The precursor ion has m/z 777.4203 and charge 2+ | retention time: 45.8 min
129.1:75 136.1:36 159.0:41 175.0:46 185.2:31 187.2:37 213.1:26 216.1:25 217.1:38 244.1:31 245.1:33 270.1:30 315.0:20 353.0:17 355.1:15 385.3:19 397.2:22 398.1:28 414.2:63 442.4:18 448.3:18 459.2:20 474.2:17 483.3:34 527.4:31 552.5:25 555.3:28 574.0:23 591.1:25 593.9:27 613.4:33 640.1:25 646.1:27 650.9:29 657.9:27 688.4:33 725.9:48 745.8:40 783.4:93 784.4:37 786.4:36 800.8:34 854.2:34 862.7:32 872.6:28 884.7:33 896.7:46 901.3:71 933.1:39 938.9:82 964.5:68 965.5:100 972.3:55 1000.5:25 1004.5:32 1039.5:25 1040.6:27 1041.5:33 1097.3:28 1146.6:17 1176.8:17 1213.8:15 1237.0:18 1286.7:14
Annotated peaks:
y8: 972.3
y11: 1213.8
b4: 398.1
b10: 1039.5
a1: 129.1
a2: 216.1
y2 or b2: 244.1
Call: RSPGSPVCRVDRPK
Match probability: 0.90
PTMs: none
Calculated mass: 1552.8256 Da
Share of listed intensity explained: 12%
Bonds covered: 4 of 13
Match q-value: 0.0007
Organism: Mus musculus
Precursor neutral mass: 1552.826 Da
Order not shown by the fragments: R1-P3, S5-P6, V7-V10, D11-K14

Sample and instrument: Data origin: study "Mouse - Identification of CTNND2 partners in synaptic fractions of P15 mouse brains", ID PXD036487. The sample was obtained from Mus musculus. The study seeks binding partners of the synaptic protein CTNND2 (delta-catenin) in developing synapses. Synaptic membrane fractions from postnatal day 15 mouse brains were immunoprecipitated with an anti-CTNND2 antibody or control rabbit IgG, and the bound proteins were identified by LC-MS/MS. Recorded for this sample: strain: Swiss; material: brain synaptic membrane fraction; time: postnatal day 15. The proteins were cleaved with trypsin. Instrument: Orbitrap Fusion (fragmentation by HCD). Expect fragment mass errors of up to 0.5 m/z.